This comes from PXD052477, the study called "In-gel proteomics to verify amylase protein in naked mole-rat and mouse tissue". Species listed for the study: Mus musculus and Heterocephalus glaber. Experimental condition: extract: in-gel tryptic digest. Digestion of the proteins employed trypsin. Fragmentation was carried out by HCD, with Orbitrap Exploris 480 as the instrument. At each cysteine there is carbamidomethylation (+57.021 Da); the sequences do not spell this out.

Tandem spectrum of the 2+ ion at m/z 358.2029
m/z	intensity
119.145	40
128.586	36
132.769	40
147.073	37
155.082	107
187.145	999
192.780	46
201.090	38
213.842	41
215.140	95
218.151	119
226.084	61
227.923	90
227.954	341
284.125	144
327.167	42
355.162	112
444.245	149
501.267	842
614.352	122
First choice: TLGPEAK (0.98)
Modified residues: none; Chemical formula: C31H54N8O11; Precursor error: +0.1 ppm; Explained intensity: 77%; Backbone bonds with an ion: 4 of 6; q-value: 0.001; Precursor neutral mass: 714.391 Da; Order not fixed by the main ion series: P4-E5, A6-K7
Fragment matches: 155.082 internal GP, 187.145 a2+, 215.140 b2+, 218.151 y2+, 284.125 internal GPE, 355.162 internal GPEA, 444.245 y4+, 501.267 y5+, 614.352 y6+